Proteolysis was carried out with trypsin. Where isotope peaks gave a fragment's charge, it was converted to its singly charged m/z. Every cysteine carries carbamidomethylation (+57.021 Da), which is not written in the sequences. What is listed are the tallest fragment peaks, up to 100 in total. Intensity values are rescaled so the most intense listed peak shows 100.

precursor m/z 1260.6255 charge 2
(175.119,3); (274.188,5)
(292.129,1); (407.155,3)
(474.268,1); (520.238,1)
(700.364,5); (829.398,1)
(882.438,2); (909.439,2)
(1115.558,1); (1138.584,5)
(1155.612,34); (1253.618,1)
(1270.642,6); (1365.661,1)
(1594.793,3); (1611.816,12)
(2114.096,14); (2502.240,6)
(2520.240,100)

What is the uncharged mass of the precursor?
Mass (neutral) 2519.236 Da, computed as (m/z − 1.00728) × 2.

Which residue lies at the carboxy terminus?
Arginine, written R.

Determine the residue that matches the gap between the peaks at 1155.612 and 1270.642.
Taking the difference yields 115.030, in agreement with asparagine (N) with deamidation, residue mass 115.027.

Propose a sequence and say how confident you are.
YQDIFLEPMLN[Deamidated]GLREPEAEVR
Confidence: confident

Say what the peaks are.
{"y1": 175.119, "y2": 274.188, "b2": 292.129, "b3": 407.155, "y4": 474.268, "b4": 520.238, "y6": 700.364, "y7": 829.398, "b7": 909.439, "y10-NH3": 1138.584, "y10": 1155.612, "y11-NH3": 1253.618, "y11": 1270.642, "y14-NH3": 1594.793, "y14": 1611.816, "y18": 2114.096, "parent": 2520.240}

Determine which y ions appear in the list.
y1, y2, y4, y6, y7, y10, y11, y14 and y18.